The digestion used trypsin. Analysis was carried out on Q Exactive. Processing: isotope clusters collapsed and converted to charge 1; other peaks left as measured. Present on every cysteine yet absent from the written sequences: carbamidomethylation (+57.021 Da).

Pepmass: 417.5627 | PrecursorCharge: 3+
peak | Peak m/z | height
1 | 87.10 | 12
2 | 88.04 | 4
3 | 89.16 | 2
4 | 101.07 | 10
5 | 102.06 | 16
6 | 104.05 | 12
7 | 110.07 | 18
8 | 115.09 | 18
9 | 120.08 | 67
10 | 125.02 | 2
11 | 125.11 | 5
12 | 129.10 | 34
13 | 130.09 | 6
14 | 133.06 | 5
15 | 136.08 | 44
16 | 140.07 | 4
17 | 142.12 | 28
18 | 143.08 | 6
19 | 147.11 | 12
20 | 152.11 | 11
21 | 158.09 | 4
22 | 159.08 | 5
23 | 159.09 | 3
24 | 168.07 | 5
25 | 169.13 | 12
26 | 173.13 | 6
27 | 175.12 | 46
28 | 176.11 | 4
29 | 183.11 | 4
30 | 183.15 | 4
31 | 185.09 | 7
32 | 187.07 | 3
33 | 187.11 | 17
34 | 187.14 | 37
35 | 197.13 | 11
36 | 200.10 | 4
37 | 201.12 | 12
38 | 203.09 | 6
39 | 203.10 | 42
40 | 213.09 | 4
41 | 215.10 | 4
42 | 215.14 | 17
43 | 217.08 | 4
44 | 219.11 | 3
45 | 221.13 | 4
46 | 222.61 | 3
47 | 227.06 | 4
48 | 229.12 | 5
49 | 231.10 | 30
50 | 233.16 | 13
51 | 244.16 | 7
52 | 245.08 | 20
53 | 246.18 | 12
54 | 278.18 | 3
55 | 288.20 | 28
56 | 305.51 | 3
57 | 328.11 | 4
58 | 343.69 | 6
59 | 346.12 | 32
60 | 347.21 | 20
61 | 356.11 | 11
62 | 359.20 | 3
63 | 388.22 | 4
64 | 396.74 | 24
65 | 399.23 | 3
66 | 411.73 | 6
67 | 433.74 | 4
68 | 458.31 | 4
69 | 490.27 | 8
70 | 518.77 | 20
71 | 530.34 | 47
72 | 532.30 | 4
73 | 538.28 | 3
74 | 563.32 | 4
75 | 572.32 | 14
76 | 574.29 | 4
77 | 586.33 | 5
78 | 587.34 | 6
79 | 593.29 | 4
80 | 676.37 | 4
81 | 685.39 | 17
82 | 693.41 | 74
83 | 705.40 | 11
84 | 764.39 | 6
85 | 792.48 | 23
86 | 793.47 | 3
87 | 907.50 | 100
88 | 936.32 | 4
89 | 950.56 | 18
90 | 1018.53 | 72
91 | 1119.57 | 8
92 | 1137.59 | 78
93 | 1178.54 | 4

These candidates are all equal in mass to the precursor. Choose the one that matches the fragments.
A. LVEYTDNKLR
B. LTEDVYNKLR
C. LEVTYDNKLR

B, namely LTEDVYNKLR. Matching b and y ions: 4 for A, 11 for B and 4 for C.

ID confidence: 0.99
What each peak is: imm. D = 88.04; imm. E = 102.06; imm. Y = 136.08; y1-NH3 = 158.09; y1 = 175.12; int. DV-CO = 187.11; a2 = 187.14; b2-H2O = 197.13; int. TE-CO = 203.10; int. TE-H2O = 213.09; int. DV = 215.10; b2 = 215.14; int. ED-CO = 217.08; int. ED-H2O = 227.06; int. TE = 231.10; int. ED = 245.08; y2 = 288.20; int. TED-H2O = 328.11; int. TED = 346.12; y5++ = 347.21; y6-NH3++ = 388.22; y6++ = 396.74; y8++ = 518.77; y4 = 530.34; y5-NH3 = 676.37; y5 = 693.41; y6 = 792.48; y7 = 907.50; y8-H2O = 1018.53; y9-H2O = 1119.57; y9 = 1137.59